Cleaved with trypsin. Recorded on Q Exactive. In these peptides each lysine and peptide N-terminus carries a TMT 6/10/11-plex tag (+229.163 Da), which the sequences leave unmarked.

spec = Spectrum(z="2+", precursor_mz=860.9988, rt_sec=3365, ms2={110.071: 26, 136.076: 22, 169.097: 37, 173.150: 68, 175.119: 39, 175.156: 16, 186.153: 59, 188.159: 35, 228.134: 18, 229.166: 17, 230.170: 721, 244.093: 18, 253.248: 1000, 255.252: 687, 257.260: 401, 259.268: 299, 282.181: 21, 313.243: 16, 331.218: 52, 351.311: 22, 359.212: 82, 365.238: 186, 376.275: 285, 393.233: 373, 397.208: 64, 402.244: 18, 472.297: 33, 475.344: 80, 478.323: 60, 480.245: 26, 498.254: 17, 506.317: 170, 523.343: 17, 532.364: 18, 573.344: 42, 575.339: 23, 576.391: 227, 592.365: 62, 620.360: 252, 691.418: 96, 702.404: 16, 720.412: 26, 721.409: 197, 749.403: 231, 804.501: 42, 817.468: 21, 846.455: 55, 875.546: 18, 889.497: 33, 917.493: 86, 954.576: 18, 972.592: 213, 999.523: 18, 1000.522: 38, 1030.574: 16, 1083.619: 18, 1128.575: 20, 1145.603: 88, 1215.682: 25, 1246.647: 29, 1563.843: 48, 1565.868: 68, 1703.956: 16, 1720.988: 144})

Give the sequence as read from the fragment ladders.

With m/z 860.9988 and charge 2+, the precursor has a neutral mass of 1719.983 Da.

y-ion ladder, read starting at the C-terminus, from H2O plus a proton (19.018):
y1 376.275: +357.257 = K(+229.16)
y2 475.344: +99.069 = V
y3 576.391: +101.047 = T
y4 691.418: +115.027 = D
y5 804.501: +113.083 = L/I
y6 875.546: +71.045 = A
y7 972.592: +97.046 = P
y9 1215.682: +243.090 = a gap, perhaps D + Q, or E + N, or G + W
Step from the last y ion to MH+: 505.31 = a gap, perhaps L/I + Y, after taking off the terminal +229.16

The b-ion series, read from the N-terminus, with a start of 1.007 (one proton):
b1 393.233: +392.226 = Y with the terminal +229.16
b2 506.317: +113.084 = L/I
b3 620.360: +114.043 = N
b4 749.403: +129.043 = E
b5 846.455: +97.052 = P
b6 917.493: +71.038 = A
b7 1030.574: +113.081 = L/I
b8 1145.603: +115.029 = D
b9 1246.647: +101.044 = T
From the last b ion up to MH+ less water: 456.33 = a gap, perhaps K(+229.16) + V

Spectrum assigned to YLNEPALDTVK (calc. 1719.981 Da). The masses do not tell L from I, so that choice is not read from the ladders.

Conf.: 0.99
Fragment annotation:
mz,ion
136.076,Y immonium
230.170,intact tag
282.181,int PAL
365.238,a1
376.275,y1
393.233,b1
397.208,int PALD
475.344,y2
478.323,a2
498.254,int PALDT
506.317,b2
576.391,y3
592.365,a3
620.360,b3
691.418,y4
721.409,a4
749.403,b4
804.501,y5
846.455,b5
875.546,y6
889.497,a6
917.493,b6
954.576,y7-H2O
972.592,y7
1030.574,b7
1083.619,y8-H2O
1128.575,b8-NH3
1145.603,b8
1215.682,y9
1246.647,b9
1720.988,precursor
Apparently also in the isolation window: ELTFPGSVQEINR/2 at m/z 859.97, with y1 175.119, y3 402.244, b2 472.297, b3 573.344, b4 720.412, b5 817.468, y9 999.523